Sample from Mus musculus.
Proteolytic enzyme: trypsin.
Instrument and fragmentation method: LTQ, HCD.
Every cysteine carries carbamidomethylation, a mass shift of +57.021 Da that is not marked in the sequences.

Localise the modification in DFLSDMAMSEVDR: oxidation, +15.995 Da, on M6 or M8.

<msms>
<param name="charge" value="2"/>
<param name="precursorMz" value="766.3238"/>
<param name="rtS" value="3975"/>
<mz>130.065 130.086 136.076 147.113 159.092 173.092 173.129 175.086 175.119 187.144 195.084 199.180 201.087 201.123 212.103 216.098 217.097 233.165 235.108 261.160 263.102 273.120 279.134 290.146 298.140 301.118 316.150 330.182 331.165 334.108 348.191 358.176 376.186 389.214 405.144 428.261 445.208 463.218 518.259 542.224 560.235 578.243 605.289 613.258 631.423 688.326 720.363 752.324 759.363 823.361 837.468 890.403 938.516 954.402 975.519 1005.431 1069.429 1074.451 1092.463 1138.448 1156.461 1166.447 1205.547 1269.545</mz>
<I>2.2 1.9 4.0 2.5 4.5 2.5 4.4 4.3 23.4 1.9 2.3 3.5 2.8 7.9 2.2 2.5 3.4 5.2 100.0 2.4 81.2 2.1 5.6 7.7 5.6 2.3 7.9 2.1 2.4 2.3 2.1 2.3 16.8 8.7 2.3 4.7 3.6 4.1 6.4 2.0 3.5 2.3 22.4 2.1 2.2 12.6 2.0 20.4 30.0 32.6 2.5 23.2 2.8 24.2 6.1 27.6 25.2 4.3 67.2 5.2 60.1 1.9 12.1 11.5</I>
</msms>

Looking at y6 at 752.324 and y7 at 823.361, the match is with M8, not with M6. The modification is on M8: DFLSDMAM(+15.99)SEVDR.

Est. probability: 99%
Assigned peaks:
* 173.129 = int(LS-CO)
* 175.119 = y1
* 201.123 = int(LS)
* 233.165 = int(FL-CO)
* 235.108 = a2
* 261.160 = int(FL)
* 263.102 = b2
* 273.120 = y2-NH3
* 290.146 = y2
* 298.140 = int(LSD-H2O)
* 316.150 = int(LSD)
* 334.108 = int(SDM)
* 348.191 = a3
* 358.176 = b3-H2O
* 376.186 = b3
* 389.214 = y3
* 405.144 = int(SDMA)
* 445.208 = b4-H2O
* 463.218 = b4
* 518.259 = y4
* 560.235 = b5-H2O
* 578.243 = b5
* 605.289 = y5
* 688.326 = y6-CH4SO
* 752.324 = y6
* 759.363 = y7-CH4SO
* 823.361 = y7
* 890.403 = y8-CH4SO
* 954.402 = y8
* 1005.431 = y9-CH4SO
* 1069.429 = y9
* 1092.463 = y10-CH4SO
* 1138.448 = y10-H2O
* 1156.461 = y10
* 1205.547 = y11-CH4SO
* 1269.545 = y11